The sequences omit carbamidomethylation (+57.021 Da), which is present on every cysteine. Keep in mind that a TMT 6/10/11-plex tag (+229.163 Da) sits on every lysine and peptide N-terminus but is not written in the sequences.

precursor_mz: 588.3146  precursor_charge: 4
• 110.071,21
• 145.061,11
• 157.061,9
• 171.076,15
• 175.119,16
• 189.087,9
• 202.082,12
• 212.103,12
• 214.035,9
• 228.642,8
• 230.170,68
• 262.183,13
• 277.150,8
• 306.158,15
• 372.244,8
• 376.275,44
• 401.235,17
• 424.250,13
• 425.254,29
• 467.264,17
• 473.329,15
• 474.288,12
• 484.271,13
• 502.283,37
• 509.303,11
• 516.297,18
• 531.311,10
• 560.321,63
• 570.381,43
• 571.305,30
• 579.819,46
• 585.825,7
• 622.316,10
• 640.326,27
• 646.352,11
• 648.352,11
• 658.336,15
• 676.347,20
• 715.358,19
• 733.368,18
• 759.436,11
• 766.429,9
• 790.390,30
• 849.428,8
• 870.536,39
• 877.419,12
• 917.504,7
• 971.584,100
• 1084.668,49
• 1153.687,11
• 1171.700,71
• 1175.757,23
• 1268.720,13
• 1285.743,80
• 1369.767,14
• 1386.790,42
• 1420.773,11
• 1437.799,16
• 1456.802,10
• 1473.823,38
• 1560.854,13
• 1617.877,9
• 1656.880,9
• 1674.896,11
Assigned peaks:
376.275 → y1
473.329 → y2
570.381 → y3
870.536 → y6
971.584 → y7
1084.668 → y8
1171.700 → y9
1285.743 → y10
1386.790 → y11
1473.823 → y12
1560.854 → y13
1617.877 → y14
1674.896 → y15
401.235 → b3
502.283 → b4
676.347 → b6
733.368 → b7
790.390 → b8
877.419 → b9
1153.687 → y9-H2O
1268.720 → y10-NH3
1369.767 → y11-NH3
1456.802 → y12-NH3
1656.880 → y15-H2O
484.271 → b4-H2O
571.305 → b5-H2O
658.336 → b6-H2O
715.358 → b7-H2O
474.288 → a4
648.352 → a6
849.428 → a9
145.061 → int. SG
171.076 → int. TS-H2O
189.087 → int. TS
202.082 → int. NS
230.170 → whole tag
Best hit: GGGTSSGGSSTNSLTGSRPPK
Assignment confidence: high, 99%
Elemental formula: C90[13C]8H166N28[15N]2O36; Error: +0.1 ppm; Share of listed intensity explained: 68%; Bond coverage: 15 of 20; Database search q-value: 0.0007; Taxon: Homo sapiens; Neutral mass: 2349.229 Da; Order not fixed by the main ion series: G1-G3, G16-R18

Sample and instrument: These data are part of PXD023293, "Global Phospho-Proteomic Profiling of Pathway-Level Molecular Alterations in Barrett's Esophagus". The sample was obtained from Homo sapiens. Sample conditions: material: esophageal biopsy; multiplexed: Barrett's esophagus, paired adjacent normal and non-Barrett's control biopsies. Protease: trypsin. The mass spectrometer was Q Exactive HF-X. Fragment peaks have been charge-reduced to 1+ wherever their charge could be determined.